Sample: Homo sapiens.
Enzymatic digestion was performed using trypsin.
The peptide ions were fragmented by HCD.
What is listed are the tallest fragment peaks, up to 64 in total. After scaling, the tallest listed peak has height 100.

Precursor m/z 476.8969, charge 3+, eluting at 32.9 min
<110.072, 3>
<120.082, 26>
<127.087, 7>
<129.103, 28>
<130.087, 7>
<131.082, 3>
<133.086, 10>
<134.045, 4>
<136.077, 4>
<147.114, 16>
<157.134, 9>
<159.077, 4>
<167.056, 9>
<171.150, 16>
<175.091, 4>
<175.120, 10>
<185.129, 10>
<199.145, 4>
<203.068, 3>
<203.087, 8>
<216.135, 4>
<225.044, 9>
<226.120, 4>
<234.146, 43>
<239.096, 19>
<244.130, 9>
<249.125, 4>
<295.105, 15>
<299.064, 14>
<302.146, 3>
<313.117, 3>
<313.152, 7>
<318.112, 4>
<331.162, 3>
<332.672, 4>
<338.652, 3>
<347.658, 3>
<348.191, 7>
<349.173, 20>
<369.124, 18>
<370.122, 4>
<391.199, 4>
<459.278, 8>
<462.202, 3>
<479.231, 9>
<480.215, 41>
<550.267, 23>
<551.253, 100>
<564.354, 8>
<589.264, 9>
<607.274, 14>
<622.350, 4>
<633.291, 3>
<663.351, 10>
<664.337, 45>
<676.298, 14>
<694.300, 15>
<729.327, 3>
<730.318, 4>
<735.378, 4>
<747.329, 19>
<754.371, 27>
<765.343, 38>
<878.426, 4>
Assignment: DKFTDSAIAMN[+0.9840]SK
Reliability: secure
Modified residues: deamidation on N11; Chemical formula: C60H97N15O23S; Calculated mass: 1427.6602 Da; Matched intensity: 67%; Bond coverage: 10 of 12; Precursor neutral mass: 1427.669 Da; Residues the ladder does not order: D1-K2, T4-D5
Fragment annotation: {"imm. F": 120.082, "y_1-H2O": 129.103, "y_1-NH3": 130.087, "int. SA-CO": 131.082, "y_1": 147.114, "int. AI-CO": 157.134, "int. SA": 159.077, "y_3++": 175.091, "int. AI": 185.129, "int. DS": 203.068, "int. AM": 203.087, "a_2": 216.135, "b_2-H2O": 226.120, "y_2": 234.146, "b_2": 244.130, "int. FT": 249.125, "int. AMN[+0.9840]": 318.112, "y_3-H2O": 331.162, "y_6++": 332.672, "b_6-H2O++": 338.652, "b_6++": 347.658, "y_3": 349.173, "b_3": 391.199, "y_4-H2O": 462.202, "y_4": 480.215, "y_5": 551.253, "b_5-H2O": 589.264, "b_5": 607.274, "y_6": 664.337, "b_6-H2O": 676.298, "b_6": 694.300, "y_7": 735.378, "b_7-H2O": 747.329, "b_7": 765.343, "b_8": 878.426}